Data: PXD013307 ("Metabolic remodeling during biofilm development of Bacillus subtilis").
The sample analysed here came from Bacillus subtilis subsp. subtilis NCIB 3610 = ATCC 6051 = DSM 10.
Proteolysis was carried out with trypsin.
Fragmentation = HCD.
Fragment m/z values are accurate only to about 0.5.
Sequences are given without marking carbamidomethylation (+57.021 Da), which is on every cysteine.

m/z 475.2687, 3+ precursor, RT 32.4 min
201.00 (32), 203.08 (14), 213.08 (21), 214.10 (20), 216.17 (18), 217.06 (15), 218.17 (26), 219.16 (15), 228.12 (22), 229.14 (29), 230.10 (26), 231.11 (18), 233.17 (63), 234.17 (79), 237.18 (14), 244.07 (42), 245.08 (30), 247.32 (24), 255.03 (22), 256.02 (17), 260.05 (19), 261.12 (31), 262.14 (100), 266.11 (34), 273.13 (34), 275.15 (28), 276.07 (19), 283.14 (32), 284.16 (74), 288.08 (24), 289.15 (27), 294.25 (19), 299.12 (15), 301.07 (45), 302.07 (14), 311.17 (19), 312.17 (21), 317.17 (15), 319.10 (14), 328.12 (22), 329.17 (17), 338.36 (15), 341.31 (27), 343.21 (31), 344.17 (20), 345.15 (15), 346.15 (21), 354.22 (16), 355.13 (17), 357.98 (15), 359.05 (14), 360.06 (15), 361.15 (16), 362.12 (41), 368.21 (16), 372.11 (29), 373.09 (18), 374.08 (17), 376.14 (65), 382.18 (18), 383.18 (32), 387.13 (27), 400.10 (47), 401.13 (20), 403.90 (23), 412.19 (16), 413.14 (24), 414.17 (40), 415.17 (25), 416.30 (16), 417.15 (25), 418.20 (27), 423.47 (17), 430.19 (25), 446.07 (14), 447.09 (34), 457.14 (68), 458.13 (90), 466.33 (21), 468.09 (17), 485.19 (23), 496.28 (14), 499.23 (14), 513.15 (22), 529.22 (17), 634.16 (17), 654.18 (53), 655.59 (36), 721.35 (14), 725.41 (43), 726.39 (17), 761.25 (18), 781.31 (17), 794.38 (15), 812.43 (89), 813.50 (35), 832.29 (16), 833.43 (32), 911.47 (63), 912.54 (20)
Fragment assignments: 284.16 = y2 +HK, 383.18 = y3 +V, 496.28 = y4 +L, 725.41 = y7 +AGT, 812.43 = y8 +S, 911.47 = y9 +V, 343.21 = b4, 513.15 = b6 +AV, 266.11 = y2-H2O, 414.17 = b5 or b10²⁺, 726.39 = y7 M+1, 813.50 = y8 M+1, 912.54 = y9 M+1
Putative peptide: IGDGAVVSAGTLVHK
Estimated probability: 0.99
Other contenders: n/a
Chemical formula: C62H106N18O20
Monoisotopic mass: 1422.7831 Da
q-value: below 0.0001
Protein: Putative acetyltransferase YvoF (yvoF, O34993)
Position in protein: 127-141
Taxon: Bacillus subtilis
Measured neutral mass: 1422.784 Da